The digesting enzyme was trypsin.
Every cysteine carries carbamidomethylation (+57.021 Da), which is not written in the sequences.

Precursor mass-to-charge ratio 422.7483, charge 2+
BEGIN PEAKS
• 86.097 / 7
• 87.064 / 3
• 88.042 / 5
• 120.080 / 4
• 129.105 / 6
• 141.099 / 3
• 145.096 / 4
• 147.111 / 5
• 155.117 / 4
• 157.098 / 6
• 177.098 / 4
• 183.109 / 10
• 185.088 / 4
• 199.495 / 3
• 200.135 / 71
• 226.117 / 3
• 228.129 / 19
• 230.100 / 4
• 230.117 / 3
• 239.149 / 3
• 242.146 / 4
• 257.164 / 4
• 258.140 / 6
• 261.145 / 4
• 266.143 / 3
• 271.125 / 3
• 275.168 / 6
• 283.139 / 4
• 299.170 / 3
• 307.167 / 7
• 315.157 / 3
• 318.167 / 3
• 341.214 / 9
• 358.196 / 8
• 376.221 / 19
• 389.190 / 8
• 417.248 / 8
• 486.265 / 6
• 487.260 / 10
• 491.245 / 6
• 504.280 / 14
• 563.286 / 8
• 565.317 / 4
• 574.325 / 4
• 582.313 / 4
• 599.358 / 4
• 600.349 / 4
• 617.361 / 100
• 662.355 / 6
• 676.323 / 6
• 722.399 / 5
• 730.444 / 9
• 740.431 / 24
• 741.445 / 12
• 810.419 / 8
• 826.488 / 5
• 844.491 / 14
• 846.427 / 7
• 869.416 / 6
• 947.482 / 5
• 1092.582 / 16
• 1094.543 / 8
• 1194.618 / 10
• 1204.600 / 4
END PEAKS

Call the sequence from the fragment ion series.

Since the precursor at m/z 422.7483 has charge 2+, its neutral mass is 843.482 Da.

Beginning at water plus a proton (19.018), read the y ions from the C-terminus:
y1 147.111: +128.093 = K
y2 275.168: +128.057 = Q
y3 376.221: +101.053 = T
y4 504.280: +128.059 = Q
y5 617.361: +113.081 = L/I
y6 730.444: +113.083 = L/I
Subtracting the last y ion from MH+: 114.05 = N

b ladder as read from the N-terminus, with a proton (1.007) as the base:
b2 228.129: +227.122 = a mass that would fit A + R, or L/I + N, or Q + V
b3 341.214: +113.085 = L/I

The matching sequence is NILQTQK, which has a calculated mass of 843.481 Da. The steps do not tell L from I, so the letters chosen there are not shown by the ladders.

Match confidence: 99%
Peak labels: imm. L/I at 86.10 | y1 at 147.11 | a2 at 200.14 | b2 at 228.13 | internal LQ at 242.15 | y2-NH3 at 258.14 | y2 at 275.17 | b3 at 341.21 | y3-H2O at 358.20 | y3 at 376.22 | y4-H2O at 486.27 | y4-NH3 at 487.26 | y4 at 504.28 | y5-H2O at 599.36 | y5-NH3 at 600.35 | y5 at 617.36 | y6 at 730.44 | prec at 844.49